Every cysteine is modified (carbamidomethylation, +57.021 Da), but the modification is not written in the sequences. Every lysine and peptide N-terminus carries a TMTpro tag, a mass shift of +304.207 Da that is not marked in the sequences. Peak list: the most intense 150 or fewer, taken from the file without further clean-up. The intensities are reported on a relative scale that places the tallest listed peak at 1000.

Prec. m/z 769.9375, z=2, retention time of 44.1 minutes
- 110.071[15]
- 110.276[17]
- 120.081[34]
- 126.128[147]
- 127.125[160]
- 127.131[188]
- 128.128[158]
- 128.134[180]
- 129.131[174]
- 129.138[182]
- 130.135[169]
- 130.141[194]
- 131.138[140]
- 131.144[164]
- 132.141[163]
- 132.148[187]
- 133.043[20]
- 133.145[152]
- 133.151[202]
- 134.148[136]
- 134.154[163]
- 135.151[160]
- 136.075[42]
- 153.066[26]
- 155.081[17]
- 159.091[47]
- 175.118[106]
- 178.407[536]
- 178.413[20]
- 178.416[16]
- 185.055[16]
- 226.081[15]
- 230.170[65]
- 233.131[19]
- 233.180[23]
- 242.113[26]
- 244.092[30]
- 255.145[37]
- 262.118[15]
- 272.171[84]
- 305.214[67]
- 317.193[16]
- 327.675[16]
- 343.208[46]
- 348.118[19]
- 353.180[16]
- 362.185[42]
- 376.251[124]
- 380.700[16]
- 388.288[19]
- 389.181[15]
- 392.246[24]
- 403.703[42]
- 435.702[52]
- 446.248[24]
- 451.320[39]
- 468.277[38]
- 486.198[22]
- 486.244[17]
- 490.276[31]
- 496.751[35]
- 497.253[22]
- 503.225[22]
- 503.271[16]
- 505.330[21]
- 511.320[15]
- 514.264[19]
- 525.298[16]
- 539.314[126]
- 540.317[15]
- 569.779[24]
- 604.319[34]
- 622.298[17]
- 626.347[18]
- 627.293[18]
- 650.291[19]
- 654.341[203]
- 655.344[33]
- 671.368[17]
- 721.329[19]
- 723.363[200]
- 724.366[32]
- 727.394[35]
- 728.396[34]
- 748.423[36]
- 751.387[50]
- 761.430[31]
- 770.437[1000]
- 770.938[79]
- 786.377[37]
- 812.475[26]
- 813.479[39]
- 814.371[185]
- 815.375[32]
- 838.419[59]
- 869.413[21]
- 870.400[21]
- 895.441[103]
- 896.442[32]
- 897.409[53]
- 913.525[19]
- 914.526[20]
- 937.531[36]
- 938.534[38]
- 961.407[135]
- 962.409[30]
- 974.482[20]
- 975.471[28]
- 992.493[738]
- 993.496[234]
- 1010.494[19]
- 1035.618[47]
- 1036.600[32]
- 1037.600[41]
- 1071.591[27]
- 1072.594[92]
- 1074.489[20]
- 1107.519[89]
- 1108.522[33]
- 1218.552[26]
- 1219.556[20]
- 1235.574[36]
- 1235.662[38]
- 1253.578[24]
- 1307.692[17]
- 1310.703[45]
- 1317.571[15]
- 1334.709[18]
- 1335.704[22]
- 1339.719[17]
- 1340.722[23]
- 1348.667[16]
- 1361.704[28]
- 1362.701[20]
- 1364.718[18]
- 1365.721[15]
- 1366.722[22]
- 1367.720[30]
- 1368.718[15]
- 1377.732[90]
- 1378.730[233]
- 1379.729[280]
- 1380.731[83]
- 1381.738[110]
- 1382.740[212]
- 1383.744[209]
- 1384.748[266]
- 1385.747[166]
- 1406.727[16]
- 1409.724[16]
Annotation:
y1	175.118
y3	317.193
y4	503.271
y7	812.475
y8	913.525
y10	1071.591
b1	468.277
b2	525.298
b3	626.347
b4	727.394
b6	937.531
b7	1036.600
y4-NH3	486.244
imm(Y)	136.075
imm(W)	159.091
tag ion	305.214
reporter	126.128
reporter	127.125
reporter	127.131
reporter	128.128
reporter	128.134
reporter	129.131
reporter	129.138
reporter	130.135
reporter	130.141
reporter	131.138
reporter	131.144
reporter	132.141
reporter	132.148
reporter	133.145
reporter	133.151
reporter	134.148
reporter	134.154
reporter	135.151
y8 isotope	914.526
b6 isotope	938.534
b7 isotope	1037.600
Candidate: YGTTPLVWAAR
Match confidence: 90%
Modifications: only the fixed ones
Elemental formula: C66[13C]7H112N16[15N]2O18
Monoisotopic mass: 1537.8578 Da
Precursor mass error: +1.7 ppm
Explained intensity: 32%
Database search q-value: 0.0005
From protein: Kinase D-interacting substrate of 220 kDa (KIDINS220, Q9ULH0)
Position in protein: 169-179
Protein's organism: Homo sapiens
Order taken from the database: P5-L6

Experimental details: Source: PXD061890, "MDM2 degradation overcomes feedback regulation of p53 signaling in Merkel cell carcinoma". Organism(s): Homo sapiens. Peptides were produced with trypsin as the protease. Instrument and fragmentation method: Orbitrap Fusion Lumos, HCD.